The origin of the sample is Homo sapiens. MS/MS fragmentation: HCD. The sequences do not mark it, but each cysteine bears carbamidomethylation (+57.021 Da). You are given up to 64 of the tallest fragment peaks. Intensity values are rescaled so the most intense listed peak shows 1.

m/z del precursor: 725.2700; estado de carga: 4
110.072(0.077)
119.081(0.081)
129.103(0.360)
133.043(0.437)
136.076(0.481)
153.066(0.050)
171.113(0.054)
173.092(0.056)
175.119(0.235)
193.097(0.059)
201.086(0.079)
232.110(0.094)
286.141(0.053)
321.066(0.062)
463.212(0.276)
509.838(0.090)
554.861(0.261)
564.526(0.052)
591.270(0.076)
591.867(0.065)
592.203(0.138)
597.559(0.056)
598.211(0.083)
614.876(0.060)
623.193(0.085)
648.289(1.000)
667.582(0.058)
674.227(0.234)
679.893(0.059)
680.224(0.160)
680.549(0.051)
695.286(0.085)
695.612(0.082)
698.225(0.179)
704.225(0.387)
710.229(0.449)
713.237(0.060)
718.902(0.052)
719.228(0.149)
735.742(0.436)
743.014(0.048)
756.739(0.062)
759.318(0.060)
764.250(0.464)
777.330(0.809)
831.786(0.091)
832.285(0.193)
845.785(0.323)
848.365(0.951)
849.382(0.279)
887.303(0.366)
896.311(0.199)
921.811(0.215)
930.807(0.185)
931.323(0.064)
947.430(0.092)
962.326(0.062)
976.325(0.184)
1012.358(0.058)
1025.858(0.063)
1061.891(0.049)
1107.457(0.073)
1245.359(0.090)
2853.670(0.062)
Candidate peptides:
1) CCSDHQHCCPQGYTCVAEGQCQR: 0.99
Monoisotopic mass: 2897.0615 Da; Matched intensity: 61%; Cleavages seen: 13 of 22; Protein: Progranulin (GRN, P28799); Taxon: Homo sapiens; Observed mass: 2897.051 Da
Labelled peaks: 110.07: H immonium | 133.04: a1 | 136.08: Y immonium | 171.11: int VA | 173.09: int AE-CO | 175.12: y1 | 201.09: int AE | 232.11: y3 2+ | 321.07: b2 | 463.21: y3 | 509.84: b12 3+ | 591.27: y4 | 623.19: b9 2+ | 648.29: y5 | 735.74: b11 2+ | 759.32: y6-H2O | 764.25: b12 2+ | 777.33: y6 | 845.79: b13 2+ | 848.37: y7 | 887.30: b14-H2O 2+ | 896.31: b14 2+ | 947.43: y8 | 976.33: b15 2+ | 1025.86: b16 2+ | 1107.46: y9 | 1245.36: b9